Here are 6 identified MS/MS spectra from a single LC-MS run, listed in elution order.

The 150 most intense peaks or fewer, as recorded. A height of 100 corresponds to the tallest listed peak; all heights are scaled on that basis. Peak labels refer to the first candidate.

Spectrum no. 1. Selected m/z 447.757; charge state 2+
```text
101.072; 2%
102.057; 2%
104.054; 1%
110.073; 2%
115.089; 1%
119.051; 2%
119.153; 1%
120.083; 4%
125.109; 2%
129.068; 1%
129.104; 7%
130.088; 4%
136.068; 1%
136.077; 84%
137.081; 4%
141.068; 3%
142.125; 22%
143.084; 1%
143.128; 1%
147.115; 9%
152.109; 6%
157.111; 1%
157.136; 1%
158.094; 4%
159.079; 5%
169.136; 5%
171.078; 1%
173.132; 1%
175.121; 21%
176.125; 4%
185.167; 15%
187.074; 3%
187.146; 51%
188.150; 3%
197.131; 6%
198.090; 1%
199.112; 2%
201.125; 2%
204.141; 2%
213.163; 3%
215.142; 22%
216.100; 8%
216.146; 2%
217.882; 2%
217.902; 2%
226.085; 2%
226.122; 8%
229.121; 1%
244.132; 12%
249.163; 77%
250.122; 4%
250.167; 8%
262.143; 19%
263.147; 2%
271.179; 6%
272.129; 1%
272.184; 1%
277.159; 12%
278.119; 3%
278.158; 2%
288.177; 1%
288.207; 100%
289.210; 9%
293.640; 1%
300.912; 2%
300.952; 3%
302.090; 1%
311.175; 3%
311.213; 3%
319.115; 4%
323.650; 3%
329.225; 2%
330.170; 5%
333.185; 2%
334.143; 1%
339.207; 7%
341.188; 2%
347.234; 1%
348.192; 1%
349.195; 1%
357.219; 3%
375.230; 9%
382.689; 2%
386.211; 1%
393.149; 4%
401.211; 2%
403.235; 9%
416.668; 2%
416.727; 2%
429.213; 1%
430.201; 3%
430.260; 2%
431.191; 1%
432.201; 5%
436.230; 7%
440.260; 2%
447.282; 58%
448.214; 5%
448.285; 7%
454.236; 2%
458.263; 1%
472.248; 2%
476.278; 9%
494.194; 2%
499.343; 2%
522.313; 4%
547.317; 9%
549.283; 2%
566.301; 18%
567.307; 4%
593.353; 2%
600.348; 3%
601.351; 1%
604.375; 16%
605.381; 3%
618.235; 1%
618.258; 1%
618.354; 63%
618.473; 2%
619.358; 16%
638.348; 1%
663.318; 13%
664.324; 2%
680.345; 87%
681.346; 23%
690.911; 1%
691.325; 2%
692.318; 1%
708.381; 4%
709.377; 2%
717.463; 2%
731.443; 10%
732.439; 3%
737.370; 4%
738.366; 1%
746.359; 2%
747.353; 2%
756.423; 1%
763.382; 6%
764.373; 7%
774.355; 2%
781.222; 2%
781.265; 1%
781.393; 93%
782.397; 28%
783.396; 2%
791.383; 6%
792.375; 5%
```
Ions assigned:
- 147.115: y1
- 262.143: y2
- 375.230: y3
- 476.278: y4
- 547.317: y5
- 618.354: y6
- 731.443: y7
- 277.159: b2
- 129.104: y1-H2O
- 130.088: y1-NH3
- 244.132: y2-H2O
- 357.219: y3-H2O
- 458.263: y4-H2O
- 600.348: y6-H2O
- 249.163: a2
- 330.170: int. TID
- 401.211: int. ATID
- 136.077: Imm-Y
- 137.081: Imm-Y isotope
- 250.167: a2 isotope
- 263.147: y2 isotope
- 601.351: y6-H2O isotope
- 619.358: y6 isotope
Peptide call: YIAATIDK (0.99)
Explained intensity: 30%

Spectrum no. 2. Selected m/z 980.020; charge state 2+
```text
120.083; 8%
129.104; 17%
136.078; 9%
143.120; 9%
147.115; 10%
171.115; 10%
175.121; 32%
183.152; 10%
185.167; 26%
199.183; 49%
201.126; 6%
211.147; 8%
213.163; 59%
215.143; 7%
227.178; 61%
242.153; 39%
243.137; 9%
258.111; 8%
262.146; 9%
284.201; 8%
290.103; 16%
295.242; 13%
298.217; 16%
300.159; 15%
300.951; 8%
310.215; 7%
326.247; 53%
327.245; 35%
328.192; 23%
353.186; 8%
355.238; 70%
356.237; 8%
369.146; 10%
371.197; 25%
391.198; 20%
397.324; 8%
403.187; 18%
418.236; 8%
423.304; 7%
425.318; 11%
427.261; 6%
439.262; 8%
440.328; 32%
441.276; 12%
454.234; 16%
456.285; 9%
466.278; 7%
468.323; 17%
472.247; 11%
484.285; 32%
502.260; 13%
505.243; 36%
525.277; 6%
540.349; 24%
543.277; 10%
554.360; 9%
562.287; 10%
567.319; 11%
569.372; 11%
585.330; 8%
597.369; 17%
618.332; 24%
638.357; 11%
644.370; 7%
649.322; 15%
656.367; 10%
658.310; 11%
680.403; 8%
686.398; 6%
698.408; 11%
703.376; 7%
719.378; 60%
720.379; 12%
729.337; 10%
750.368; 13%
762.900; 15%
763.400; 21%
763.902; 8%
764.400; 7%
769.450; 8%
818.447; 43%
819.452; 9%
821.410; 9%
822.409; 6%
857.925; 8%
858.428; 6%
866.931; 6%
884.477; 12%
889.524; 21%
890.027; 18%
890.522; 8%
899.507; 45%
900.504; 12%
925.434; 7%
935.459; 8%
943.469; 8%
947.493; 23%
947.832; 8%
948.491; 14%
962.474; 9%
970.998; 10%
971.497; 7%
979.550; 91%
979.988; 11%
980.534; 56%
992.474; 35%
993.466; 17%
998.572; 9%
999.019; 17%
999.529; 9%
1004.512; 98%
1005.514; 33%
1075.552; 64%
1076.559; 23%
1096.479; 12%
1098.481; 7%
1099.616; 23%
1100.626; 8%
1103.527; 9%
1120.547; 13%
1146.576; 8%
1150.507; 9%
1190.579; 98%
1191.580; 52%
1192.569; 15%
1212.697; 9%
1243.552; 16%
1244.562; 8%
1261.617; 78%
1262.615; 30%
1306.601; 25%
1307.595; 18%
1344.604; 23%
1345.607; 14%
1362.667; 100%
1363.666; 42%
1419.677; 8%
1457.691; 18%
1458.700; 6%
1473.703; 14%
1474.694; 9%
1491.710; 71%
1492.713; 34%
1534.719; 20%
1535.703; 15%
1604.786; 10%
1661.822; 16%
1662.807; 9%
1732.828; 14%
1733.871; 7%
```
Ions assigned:
- 175.121: y1
- 391.198: y3
- 505.243: y4
- 618.332: y5
- 719.378: y6
- 818.447: y7
- 947.493: y8
- 1004.512: y9
- 1075.552: y10
- 1190.579: y11
- 1261.617: y12
- 1362.667: y13
- 1491.710: y14
- 1604.786: y15
- 1661.822: y16
- 866.931: y17++
- 227.178: b2
- 298.217: b3
- 355.238: b4
- 468.323: b5
- 597.369: b6
- 769.450: b8
- 884.477: b9
- 1473.703: y14-H2O
- 857.925: y17-H2O++
- 680.403: b7-H2O
- 199.183: a2
- 327.245: a4
- 440.328: a5
- 569.372: a6
- 143.120: int. GL-CO
- 171.115: int. GL
- 201.126: int. VT
- 215.143: int. TL
- 242.153: int. LAG
- 243.137: int. LE
- 258.111: int. ADA
- 300.159: int. GLE
- 371.197: int. AGLE
- 720.379: y6 isotope
- 819.452: y7 isotope
- 858.428: y17-H2O++ isotope
- 948.491: y8 isotope
- 1005.514: y9 isotope
- 1076.559: y10 isotope
- 1262.615: y12 isotope
- 1363.666: y13 isotope
- 1474.694: y14-H2O isotope
- 1492.713: y14 isotope
Peptide call: ILAGLETADAGEVTLNSER (0.99)
Explained intensity: 50%
Probable second peptide in the scan: VLLVDIDAQGNATSGSGVDK, 2+, precursor 980.02. Ions: y1 147.115, b2 213.163, b3 326.247, y4 418.236, b4 425.318, b5 540.349, y6 562.287, y7 649.322, y8 750.368, y9 821.410, y10 935.459, y11 992.474, y13 1191.580, y14 1306.601, y16 1534.719

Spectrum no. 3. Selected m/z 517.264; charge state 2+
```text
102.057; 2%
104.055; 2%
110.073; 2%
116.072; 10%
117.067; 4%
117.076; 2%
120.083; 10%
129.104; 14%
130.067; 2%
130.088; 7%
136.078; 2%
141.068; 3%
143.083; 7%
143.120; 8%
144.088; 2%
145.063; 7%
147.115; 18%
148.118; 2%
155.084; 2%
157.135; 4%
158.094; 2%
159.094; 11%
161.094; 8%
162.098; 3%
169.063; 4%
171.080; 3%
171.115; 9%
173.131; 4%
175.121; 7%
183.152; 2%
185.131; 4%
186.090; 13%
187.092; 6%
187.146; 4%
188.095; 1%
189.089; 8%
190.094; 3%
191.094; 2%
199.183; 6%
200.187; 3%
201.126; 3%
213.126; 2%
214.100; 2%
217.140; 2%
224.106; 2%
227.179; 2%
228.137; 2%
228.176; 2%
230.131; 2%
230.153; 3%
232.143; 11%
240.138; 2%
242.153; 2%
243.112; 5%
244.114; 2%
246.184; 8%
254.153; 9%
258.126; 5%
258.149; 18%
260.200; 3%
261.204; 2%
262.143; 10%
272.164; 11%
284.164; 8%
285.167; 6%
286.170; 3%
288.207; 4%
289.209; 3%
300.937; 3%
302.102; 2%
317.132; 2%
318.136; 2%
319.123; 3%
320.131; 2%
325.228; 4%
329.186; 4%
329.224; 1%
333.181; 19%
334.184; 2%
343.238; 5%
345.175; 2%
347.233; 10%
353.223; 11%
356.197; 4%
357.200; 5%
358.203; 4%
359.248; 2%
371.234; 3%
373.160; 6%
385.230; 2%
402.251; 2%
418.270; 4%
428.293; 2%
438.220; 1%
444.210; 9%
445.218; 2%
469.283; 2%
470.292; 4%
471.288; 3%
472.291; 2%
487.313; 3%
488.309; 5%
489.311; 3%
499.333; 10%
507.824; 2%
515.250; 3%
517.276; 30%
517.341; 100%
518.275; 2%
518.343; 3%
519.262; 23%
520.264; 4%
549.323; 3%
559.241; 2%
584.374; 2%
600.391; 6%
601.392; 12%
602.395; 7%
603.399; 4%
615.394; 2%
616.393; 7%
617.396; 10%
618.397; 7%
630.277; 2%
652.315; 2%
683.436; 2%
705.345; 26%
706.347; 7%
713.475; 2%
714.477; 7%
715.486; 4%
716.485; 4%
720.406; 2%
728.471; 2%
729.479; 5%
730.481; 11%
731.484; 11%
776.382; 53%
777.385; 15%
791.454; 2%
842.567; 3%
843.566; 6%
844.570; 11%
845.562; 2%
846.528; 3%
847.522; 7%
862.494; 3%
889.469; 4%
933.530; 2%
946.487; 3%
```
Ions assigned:
- 147.115: y1
- 262.143: y2
- 333.181: y3
- 519.262: y4
- 705.345: y5
- 776.382: y6
- 889.469: y7
- 946.487: y8
- 145.063: b2
- 258.149: b3
- 329.186: b4
- 129.104: y1-H2O
- 130.088: y1-NH3
- 240.138: b3-H2O
- 117.067: a2
- 230.153: a3
- 242.153: int. GIA
- 444.210: int. AWW
- 515.250: int. AWWA
- 559.241: int. WWAD
- 159.094: Imm-W
- 148.118: y1 isotope
- 334.184: y3 isotope
- 520.264: y4 isotope
- 706.347: y5 isotope
- 777.385: y6 isotope
Peptide call: SGIAWWADK (0.99)
Explained intensity: 29%

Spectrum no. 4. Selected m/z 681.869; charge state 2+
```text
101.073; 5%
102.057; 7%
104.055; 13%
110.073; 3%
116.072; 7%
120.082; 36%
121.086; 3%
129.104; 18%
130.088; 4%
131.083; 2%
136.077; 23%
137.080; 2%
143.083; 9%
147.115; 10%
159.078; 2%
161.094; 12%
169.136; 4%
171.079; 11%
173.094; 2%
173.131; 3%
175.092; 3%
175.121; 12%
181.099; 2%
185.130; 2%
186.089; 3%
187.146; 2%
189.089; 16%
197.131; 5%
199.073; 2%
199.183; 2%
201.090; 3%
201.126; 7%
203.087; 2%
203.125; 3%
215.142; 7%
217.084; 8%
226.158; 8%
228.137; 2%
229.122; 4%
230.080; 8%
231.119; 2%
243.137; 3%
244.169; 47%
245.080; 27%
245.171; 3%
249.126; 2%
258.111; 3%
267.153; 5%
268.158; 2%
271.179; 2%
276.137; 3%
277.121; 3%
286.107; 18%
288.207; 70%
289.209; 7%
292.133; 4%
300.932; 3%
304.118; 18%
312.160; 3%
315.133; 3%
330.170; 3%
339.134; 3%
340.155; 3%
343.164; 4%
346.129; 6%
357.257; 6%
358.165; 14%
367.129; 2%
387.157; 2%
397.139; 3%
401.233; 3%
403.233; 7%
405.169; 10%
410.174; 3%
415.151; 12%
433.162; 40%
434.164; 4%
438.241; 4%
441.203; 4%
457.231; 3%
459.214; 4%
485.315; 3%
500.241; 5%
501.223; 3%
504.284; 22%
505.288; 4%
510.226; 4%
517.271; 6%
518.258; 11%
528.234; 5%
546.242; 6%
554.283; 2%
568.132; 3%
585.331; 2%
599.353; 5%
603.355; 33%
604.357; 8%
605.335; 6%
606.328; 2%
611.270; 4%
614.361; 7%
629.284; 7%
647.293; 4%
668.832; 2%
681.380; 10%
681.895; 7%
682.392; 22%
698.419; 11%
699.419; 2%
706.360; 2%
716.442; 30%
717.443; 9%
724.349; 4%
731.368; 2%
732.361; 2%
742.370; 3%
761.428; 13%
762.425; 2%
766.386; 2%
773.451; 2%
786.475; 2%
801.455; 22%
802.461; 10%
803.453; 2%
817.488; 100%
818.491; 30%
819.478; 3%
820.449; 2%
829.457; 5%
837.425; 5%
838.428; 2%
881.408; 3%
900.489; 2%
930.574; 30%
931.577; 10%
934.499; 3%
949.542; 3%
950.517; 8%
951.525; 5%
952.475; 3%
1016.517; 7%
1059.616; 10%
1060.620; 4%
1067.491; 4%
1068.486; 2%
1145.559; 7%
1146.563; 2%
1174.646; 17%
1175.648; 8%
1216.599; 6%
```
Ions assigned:
- 175.121: y1
- 288.207: y2
- 403.233: y3
- 504.284: y4
- 603.355: y5
- 716.442: y6
- 817.488: y7
- 930.574: y8
- 1059.616: y9
- 1174.646: y10
- 189.089: b2
- 304.118: b3
- 433.162: b4
- 647.293: b6
- 271.179: y2-NH3
- 171.079: b2-H2O
- 286.107: b3-H2O
- 415.151: b4-H2O
- 528.234: b5-H2O
- 629.284: b6-H2O
- 742.370: b7-H2O
- 161.094: a2
- 405.169: a4
- 173.131: int. VT-CO
- 187.146: int. IT-CO
- 197.131: int. IT-H2O
- 199.073: int. TD-H2O
- 201.126: int. VT
- 215.142: int. IT
- 217.084: int. TD
- 229.122: int. DI
- 243.137: int. EI
- 245.080: int. DE
- 312.160: int. TDI-H2O
- 330.170: int. TDI
- 340.155: int. DEI-H2O
- 346.129: int. TDE
- 358.165: int. DEI
- 459.214: int. TDEI
- 102.057: Imm-E
- 289.209: y2 isotope
- 434.164: b4 isotope
- 505.288: y4 isotope
- 604.357: y5 isotope
- 717.443: y6 isotope
- 818.491: y7 isotope
- 931.577: y8 isotope
- 1060.620: y9 isotope
- 1175.648: y10 isotope
Peptide call: STDEITLVTDIR (0.99)
Explained intensity: 55%

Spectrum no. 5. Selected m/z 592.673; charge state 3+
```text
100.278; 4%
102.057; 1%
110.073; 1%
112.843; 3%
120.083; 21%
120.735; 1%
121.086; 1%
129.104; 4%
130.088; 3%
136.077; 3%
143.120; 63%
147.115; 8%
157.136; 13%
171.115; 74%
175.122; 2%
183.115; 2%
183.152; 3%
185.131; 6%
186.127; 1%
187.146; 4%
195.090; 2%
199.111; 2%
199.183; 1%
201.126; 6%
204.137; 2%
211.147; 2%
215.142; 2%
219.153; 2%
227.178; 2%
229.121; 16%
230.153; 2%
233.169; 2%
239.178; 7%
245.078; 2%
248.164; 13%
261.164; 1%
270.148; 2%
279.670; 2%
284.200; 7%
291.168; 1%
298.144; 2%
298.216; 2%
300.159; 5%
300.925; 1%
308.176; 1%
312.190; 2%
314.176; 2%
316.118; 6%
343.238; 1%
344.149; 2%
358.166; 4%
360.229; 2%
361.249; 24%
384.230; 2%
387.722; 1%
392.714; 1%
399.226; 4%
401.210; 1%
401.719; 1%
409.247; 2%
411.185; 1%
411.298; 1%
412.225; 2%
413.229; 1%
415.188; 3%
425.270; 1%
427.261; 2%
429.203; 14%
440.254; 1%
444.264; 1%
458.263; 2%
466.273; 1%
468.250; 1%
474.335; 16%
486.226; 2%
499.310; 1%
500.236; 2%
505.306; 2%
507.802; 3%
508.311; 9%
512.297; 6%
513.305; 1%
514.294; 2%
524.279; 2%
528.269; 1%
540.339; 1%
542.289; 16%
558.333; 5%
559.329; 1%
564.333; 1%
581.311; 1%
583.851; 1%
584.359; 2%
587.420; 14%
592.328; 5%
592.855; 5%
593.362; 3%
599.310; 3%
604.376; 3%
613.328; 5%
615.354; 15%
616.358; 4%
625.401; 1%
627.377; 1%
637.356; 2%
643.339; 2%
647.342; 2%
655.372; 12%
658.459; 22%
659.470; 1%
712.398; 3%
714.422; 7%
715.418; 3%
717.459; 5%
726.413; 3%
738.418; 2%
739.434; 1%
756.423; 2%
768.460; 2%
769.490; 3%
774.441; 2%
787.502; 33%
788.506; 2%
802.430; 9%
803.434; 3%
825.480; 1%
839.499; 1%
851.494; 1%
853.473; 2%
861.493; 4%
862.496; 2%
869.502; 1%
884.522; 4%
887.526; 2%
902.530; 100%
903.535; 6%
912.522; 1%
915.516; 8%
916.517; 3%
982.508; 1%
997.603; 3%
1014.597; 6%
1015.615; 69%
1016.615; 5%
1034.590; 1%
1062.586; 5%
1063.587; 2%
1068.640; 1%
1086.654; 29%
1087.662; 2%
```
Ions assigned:
- 147.115: y1
- 204.137: y2
- 360.229: y4
- 558.333: y6
- 279.670: y6++
- 615.354: y7
- 714.422: y8
- 861.493: y9
- 802.430: b8
- 401.719: b8++
- 915.516: b9
- 458.263: b9++
- 1062.586: b10
- 129.104: y1-H2O
- 130.088: y1-NH3
- 186.127: y2-H2O
- 637.356: b7-H2O
- 392.714: b8-H2O++
- 887.526: a9
- 1034.590: a10
- 120.083: Imm-F
- 121.086: Imm-F isotope
- 616.358: y7 isotope
- 715.418: y8 isotope
- 803.434: b8 isotope
- 862.496: y9 isotope
- 916.517: b9 isotope
- 1063.587: b10 isotope
Peptide call: SGRPIGSFLFVGPTGVGK (0.90)
Explained intensity: 14%
Probable second peptide in the scan: VAIDEALILTK, 2+, precursor 593.37. Ions: b2 171.115, y2 248.164, b3 284.200, y3 361.249, b4 399.226, y4 474.335, b5 528.269, y5 587.420, b6 599.310, y6 658.459, b7 712.398, y7 787.502, b8 825.480, y8 902.530, y9 1015.615, y10 1086.654

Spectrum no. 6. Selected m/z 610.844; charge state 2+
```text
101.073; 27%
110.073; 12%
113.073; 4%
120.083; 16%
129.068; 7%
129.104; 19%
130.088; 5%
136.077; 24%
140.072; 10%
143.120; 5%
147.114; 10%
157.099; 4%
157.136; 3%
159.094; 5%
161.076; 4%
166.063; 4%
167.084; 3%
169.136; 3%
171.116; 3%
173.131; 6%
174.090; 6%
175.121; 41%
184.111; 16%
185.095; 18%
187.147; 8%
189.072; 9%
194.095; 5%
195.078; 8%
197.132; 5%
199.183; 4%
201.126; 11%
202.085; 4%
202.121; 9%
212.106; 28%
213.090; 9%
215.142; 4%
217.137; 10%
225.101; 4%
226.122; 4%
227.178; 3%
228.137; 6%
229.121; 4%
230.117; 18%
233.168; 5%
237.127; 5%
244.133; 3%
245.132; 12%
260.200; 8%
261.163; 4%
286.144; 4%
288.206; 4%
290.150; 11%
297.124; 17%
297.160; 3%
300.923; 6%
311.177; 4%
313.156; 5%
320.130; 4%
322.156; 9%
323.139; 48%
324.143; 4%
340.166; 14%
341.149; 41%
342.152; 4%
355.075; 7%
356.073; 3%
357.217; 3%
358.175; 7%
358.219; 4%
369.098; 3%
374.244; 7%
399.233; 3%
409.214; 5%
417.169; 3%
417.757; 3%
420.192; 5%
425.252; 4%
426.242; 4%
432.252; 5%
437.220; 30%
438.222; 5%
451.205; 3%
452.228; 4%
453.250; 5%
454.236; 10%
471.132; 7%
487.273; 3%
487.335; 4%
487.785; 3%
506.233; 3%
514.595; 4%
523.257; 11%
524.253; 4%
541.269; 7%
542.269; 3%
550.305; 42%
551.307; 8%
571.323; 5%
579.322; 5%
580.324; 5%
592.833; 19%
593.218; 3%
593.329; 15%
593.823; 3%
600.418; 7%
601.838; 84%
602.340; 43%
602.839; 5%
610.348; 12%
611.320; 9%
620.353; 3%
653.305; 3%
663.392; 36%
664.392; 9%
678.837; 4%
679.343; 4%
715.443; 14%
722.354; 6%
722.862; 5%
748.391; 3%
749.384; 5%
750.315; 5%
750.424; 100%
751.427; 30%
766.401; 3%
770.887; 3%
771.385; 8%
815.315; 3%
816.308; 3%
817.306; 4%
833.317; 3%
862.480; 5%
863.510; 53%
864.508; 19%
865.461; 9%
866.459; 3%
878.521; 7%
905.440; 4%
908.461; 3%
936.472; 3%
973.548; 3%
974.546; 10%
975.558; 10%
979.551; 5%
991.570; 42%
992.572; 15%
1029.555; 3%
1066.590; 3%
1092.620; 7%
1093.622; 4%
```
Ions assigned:
- 175.121: y1
- 290.150: y2
- 437.220: y3
- 550.305: y4
- 663.392: y5
- 750.424: y6
- 863.510: y7
- 991.570: y8
- 1092.620: y9
- 230.117: b2
- 358.175: b3
- 420.192: y3-NH3
- 974.546: y8-NH3
- 212.106: b2-H2O
- 213.090: b2-NH3
- 340.166: b3-H2O
- 341.149: b3-NH3
- 453.250: b4-H2O
- 454.236: b4-NH3
- 541.269: b5-NH3
- 101.073: a1
- 202.121: a2
- 601.838: prec-H2O++
- 173.131: int. LS-CO
- 199.183: int. LL-CO
- 201.126: int. LS
- 227.178: int. LL
- 233.168: int. LF-CO
- 261.163: int. LF
- 120.083: Imm-F
- 342.152: b3-NH3 isotope
- 438.222: y3 isotope
- 542.269: b5-NH3 isotope
- 551.307: y4 isotope
- 602.340: prec-H2O++ isotope
- 602.839: prec-H2O++ 2nd isotope
- 664.392: y5 isotope
- 751.427: y6 isotope
- 864.508: y7 isotope
- 975.558: y8-NH3 isotope
- 992.572: y8 isotope
- 1093.622: y9 isotope
Peptide call: QTQLSLLFDR (0.99)
Explained intensity: 56%

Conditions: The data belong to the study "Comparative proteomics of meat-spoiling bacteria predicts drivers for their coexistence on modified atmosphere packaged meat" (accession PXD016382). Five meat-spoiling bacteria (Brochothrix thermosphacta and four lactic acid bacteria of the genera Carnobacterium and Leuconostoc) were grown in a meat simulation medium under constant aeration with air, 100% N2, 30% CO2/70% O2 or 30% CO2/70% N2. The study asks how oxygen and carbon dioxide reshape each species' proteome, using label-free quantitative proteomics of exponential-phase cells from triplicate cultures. The peptides come from proteins digested with trypsin. Setup: Q Exactive HF-X, HCD.